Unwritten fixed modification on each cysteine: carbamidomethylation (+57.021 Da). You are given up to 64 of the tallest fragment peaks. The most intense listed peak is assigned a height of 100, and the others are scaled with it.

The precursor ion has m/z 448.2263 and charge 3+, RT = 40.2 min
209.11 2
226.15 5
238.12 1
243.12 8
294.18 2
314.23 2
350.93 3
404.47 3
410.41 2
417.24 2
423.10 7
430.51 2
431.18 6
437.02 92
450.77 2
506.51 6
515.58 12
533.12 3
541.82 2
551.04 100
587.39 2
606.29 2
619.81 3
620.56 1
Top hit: NQAESLIHSSEK - 90%
Mods: none
Calculated monoisotopic mass: 1341.6525 Da
Precursor error: +3.4 ppm
Neutral mass: 1341.657 Da
Order taken from the database: N1-Q2, E4-L6, H8-K12
Marked peaks:
243.12,b2
350.93,y6^2
515.58,y9^2
541.82,y10-H2O^2
551.04,y10^2
587.39,y5

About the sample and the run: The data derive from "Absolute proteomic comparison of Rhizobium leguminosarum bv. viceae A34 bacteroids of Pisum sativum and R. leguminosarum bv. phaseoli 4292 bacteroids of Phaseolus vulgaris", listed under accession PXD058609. Sample details: material: root nodule bacteroids. The enzyme used for digestion was trypsin. The instrument in this experiment was LTQ Orbitrap; ions were fragmented by CID. MS2 resolution: low (0.5 m/z tolerance).